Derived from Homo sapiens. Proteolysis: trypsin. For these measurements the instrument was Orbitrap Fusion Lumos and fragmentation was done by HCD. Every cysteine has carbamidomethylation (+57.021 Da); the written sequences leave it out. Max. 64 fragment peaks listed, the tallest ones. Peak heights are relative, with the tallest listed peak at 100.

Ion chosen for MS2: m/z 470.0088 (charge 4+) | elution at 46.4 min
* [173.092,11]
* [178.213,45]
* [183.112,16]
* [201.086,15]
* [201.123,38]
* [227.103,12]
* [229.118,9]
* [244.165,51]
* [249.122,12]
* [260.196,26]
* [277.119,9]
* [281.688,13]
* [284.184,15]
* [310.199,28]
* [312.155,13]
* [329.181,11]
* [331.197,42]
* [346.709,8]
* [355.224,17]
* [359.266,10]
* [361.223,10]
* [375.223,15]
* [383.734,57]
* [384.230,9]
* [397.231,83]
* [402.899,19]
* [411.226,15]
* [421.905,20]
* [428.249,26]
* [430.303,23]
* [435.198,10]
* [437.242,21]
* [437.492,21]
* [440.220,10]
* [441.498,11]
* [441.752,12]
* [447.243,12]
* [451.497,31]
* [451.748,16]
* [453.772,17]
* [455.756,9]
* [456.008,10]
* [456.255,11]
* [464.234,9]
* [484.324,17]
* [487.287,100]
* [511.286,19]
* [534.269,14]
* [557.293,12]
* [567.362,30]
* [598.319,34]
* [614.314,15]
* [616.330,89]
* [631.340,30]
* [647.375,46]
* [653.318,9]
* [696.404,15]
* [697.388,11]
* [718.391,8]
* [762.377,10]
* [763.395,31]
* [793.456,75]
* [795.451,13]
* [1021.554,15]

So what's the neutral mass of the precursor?
1876.006 Da, the result of (m/z minus 1.00728) times 4.

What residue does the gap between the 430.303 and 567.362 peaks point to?
The difference is 137.059, which corresponds to histidine (H), residue mass 137.059.

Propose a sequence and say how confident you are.
KAEVEGK[+114.0429]DLPEHAVLK, probability 0.99

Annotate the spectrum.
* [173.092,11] unassigned
* [178.213,45] unassigned
* [183.112,16] b2-NH3+
* [201.086,15] unassigned
* [201.123,38] unassigned
* [227.103,12] unassigned
* [229.118,9] unassigned
* [244.165,51] unassigned
* [249.122,12] unassigned
* [260.196,26] y2+
* [277.119,9] unassigned
* [281.688,13] unassigned
* [284.184,15] y5++
* [310.199,28] unassigned
* [312.155,13] b3-NH3+
* [329.181,11] b3+
* [331.197,42] unassigned
* [346.709,8] unassigned
* [355.224,17] unassigned
* [359.266,10] y3+
* [361.223,10] unassigned
* [375.223,15] unassigned
* [383.734,57] unassigned
* [384.230,9] unassigned
* [397.231,83] y7++
* [402.899,19] unassigned
* [411.226,15] b4-NH3+
* [421.905,20] y10+++
* [428.249,26] b4+
* [430.303,23] y4+
* [435.198,10] internal PEHA
* [437.242,21] unassigned
* [437.492,21] unassigned
* [440.220,10] unassigned
* [441.498,11] unassigned
* [441.752,12] unassigned
* [447.243,12] unassigned
* [451.497,31] unassigned
* [451.748,16] unassigned
* [453.772,17] y8++
* [455.756,9] unassigned
* [456.008,10] unassigned
* [456.255,11] unassigned
* [464.234,9] unassigned
* [484.324,17] unassigned
* [487.287,100] unassigned
* [511.286,19] y9++
* [534.269,14] b9-NH3++
* [557.293,12] b5+
* [567.362,30] y5+
* [598.319,34] unassigned
* [614.314,15] b6+
* [616.330,89] unassigned
* [631.340,30] unassigned
* [647.375,46] unassigned
* [653.318,9] unassigned
* [696.404,15] y6+
* [697.388,11] unassigned
* [718.391,8] unassigned
* [762.377,10] unassigned
* [763.395,31] unassigned
* [793.456,75] y7+
* [795.451,13] unassigned
* [1021.554,15] y9+

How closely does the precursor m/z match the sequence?
By calculation the m/z is 470.0086, which means an error of +0.4 ppm.